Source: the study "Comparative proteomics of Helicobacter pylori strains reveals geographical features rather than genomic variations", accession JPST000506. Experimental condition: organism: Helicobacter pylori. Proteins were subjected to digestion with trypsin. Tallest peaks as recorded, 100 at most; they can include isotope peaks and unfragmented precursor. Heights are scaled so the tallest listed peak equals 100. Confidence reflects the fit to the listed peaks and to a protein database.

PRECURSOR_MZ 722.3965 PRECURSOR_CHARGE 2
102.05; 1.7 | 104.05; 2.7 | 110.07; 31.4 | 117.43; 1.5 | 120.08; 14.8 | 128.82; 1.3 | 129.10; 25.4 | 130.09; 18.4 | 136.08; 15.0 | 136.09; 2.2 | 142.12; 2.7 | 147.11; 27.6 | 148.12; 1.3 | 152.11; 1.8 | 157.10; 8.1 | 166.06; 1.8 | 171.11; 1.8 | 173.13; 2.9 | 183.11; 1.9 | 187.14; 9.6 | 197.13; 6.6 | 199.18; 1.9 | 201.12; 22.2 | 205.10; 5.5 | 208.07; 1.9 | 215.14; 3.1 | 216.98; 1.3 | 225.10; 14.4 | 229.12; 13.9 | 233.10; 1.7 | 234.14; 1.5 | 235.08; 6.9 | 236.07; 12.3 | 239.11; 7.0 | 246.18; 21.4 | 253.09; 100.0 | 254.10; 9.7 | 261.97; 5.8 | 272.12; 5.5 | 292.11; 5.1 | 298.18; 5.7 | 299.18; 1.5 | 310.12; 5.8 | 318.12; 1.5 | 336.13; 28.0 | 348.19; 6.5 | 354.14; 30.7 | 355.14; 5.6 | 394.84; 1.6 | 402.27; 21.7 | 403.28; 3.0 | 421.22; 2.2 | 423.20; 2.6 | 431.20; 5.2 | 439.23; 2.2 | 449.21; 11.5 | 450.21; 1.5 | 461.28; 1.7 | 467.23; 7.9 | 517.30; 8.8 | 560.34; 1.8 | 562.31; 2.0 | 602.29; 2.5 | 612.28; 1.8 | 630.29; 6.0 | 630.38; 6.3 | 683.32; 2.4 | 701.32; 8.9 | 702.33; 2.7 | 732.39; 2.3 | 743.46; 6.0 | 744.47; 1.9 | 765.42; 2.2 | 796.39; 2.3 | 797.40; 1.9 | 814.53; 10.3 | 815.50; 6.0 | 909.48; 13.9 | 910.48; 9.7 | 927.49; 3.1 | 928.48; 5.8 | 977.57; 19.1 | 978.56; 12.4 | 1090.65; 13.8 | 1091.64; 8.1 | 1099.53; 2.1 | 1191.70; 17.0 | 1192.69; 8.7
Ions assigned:
| m/z | ion |
|---|---|
| 110.07 | immonium H |
| 129.10 | y1-18 |
| 130.09 | y1-17 |
| 136.08 | immonium Y |
| 147.11 | y1 |
| 148.12 | y1 iso1 |
| 157.10 | internal GV |
| 187.14 | internal TL-28 |
| 197.13 | internal TL-18 |
| 201.12 | internal ID-28 |
| 215.14 | internal TL |
| 225.10 | a2 |
| 229.12 | internal ID |
| 235.08 | b2-18 |
| 239.11 | internal HT |
| 246.18 | y2 |
| 253.09 | b2 |
| 254.10 | b2 iso1 |
| 272.12 | internal DGV |
| 336.13 | b3-18 |
| 348.19 | internal LYA |
| 354.14 | b3 |
| 355.14 | b3 iso1 |
| 402.27 | y4 |
| 403.28 | y4 iso1 |
| 439.23 | a4 |
| 449.21 | b4-18 |
| 450.21 | b4-18 iso1 |
| 461.28 | internal LYAL |
| 467.23 | b4 |
| 517.30 | y5 |
| 602.29 | a5 |
| 612.28 | b5-18 |
| 630.29 | b5 |
| 630.38 | y6 |
| 683.32 | b6-18 |
| 701.32 | b6 |
| 702.33 | b6 iso1 |
| 743.46 | y7 |
| 744.47 | y7 iso1 |
| 796.39 | b7-18 |
| 797.40 | b7-18 iso1 |
| 909.48 | b8-18 |
| 910.48 | b8-18 iso1 |
| 927.49 | b8 |
| 977.57 | y9 |
| 978.56 | y9 iso1 |
| 1090.65 | y10 |
| 1091.64 | y10 iso1 |
| 1099.53 | b10 |
| 1191.70 | y11 |
| 1192.69 | y11 iso1 |
Candidates:
1. DHTLYALIDGVVK [99%]
Calculated mass: 1442.7769 Da; Share of listed intensity explained: 83%; Protein match: Large ribosomal subunit protein bL27 (rpmA, P56050); Residues: 56-68; Taxon: Helicobacter pylori; Order not fixed by the main ion series: D1-H2